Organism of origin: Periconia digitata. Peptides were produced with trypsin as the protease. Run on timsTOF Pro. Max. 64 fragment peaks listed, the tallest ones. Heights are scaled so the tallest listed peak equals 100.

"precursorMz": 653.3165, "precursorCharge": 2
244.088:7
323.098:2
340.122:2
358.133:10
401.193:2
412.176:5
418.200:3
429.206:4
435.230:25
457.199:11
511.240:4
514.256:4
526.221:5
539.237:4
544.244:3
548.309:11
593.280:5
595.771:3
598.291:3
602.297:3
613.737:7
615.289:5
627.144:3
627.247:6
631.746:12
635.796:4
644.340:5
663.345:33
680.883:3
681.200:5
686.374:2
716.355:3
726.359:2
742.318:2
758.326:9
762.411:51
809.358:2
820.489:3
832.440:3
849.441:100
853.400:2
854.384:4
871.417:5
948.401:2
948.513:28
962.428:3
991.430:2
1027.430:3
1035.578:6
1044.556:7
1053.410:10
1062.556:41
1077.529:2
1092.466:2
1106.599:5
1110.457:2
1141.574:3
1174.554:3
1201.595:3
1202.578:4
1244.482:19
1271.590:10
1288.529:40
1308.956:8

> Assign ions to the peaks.
435.230 → y3
548.309 → y4
663.345 → y5
762.411 → y6
849.441 → y7
948.513 → y8
1062.556 → y9
244.088 → b2
358.133 → b3
457.199 → b4
544.244 → b5
758.326 → b7
871.417 → b8
418.200 → y3-NH3
1044.556 → y9-H2O
1174.554 → y10-NH3
340.122 → b3-H2O
526.221 → b5-H2O
853.400 → b8-H2O
854.384 → b8-NH3
429.206 → a4

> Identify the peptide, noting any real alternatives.
NENVSVDIPYR - secure, 99%